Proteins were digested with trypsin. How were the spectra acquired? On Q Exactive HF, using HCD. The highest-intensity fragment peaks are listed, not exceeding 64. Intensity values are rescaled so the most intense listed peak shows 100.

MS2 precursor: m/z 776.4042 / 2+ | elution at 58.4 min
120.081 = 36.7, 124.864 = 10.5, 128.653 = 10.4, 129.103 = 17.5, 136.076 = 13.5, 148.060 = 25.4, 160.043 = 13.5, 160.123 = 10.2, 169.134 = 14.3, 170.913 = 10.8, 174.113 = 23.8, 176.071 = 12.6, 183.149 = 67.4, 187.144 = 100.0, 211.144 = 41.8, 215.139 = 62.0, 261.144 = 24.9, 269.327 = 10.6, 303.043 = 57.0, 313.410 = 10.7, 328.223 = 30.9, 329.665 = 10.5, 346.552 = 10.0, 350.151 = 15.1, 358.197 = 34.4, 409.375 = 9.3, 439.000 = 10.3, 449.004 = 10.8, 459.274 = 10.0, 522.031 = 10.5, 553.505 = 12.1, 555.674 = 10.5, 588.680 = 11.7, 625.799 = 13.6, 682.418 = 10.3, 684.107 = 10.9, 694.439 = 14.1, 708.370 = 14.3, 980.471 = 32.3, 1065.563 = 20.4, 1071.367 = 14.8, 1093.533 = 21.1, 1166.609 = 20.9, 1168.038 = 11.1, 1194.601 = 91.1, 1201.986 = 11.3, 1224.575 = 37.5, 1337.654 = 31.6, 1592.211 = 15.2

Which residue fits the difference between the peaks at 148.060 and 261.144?
For a gap of 113.084, the match is leucine or isoleucine (L/I), with residue mass 113.084.

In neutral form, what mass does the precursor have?
Subtract 1.00728 from the m/z and multiply the result by 2: 1550.794 Da.

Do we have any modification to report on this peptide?
None.

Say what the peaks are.
148.060 = y1 +E; 261.144 = y2 +I; 358.197 = y3 +P; 1093.533 = y9; 1224.575 = y10 +M; 1337.654 = y11 +L; 215.139 = b2 +TI; 328.223 = b3 +L; 1065.563 = b9; 1194.601 = b10 +E; 187.144 = a2; 1166.609 = a10; 183.149 = int(PI-CO); 211.144 = int(PI); 136.076 = Imm-Y

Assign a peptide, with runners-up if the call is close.
TILMMGRYVEPIE
Match confidence: 0.99

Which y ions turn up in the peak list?
y1, y2, y3, y9, y10 and y11.

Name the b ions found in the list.
b2, b3, b9 and b10.

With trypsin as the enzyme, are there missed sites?
Total missed: 1 (after R7).